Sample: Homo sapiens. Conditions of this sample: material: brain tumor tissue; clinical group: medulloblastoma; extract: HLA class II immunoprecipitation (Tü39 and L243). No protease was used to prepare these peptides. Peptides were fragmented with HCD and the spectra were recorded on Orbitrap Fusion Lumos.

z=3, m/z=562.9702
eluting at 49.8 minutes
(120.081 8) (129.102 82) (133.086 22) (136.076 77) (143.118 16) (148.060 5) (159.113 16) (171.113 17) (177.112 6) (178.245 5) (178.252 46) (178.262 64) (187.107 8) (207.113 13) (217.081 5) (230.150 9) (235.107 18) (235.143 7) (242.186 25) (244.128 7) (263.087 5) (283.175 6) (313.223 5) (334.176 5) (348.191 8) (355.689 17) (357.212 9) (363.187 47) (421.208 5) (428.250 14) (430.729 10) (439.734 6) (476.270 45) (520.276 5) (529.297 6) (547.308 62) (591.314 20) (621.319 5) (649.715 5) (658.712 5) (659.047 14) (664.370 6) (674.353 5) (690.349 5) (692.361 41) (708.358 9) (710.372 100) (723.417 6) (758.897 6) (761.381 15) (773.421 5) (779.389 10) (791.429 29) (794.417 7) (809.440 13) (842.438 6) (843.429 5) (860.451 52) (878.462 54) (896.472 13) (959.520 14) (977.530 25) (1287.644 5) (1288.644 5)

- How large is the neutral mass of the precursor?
  Computed: 1685.889 Da. Method: (m/z − 1.00728) × 3.

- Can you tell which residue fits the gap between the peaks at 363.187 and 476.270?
  The observed gap, 113.083, agrees with the residue mass of leucine or isoleucine (L/I), 113.084.

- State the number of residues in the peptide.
  15 amino acid residues.

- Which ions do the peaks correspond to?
  y3+ (363.19), y4+ (476.27), y5+ (547.31), y6+ (710.37), y6++ (355.69), y7+ (809.44), y8+ (896.47), y11+ (1287.64), y13++ (758.90), y14++ (794.42), b2+ (171.11), b6+ (692.36), b7+ (791.43), b8+ (878.46), b8++ (439.73), b9+ (977.53), y2-H2O+ (217.08), y5-H2O+ (529.30), b6-H2O+ (674.35), b7-H2O+ (773.42), b8-H2O+ (860.45), b8-H2O++ (430.73), b9-H2O+ (959.52), a2+ (143.12), a6+ (664.37), int(VS-CO) (159.11), int(VS) (187.11), int(YA-CO) (207.11), int(TK) (230.15), int(YA) (235.11), int(LK) (242.19), int(KD) (244.13), int(ALK) (313.22), int(VYA) (334.18), int(YAL) (348.19), int(LKD) (357.21), int(KYE) (421.21), int(ALKD) (428.25), int(KYEV) (520.28), Imm-Y (136.08), y11+ M+1 (1288.64)

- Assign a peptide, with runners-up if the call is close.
    VATKYEVSVYALKDT [99%]

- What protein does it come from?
  Fibronectin (FN1, P02751), residues 1875 to 1889.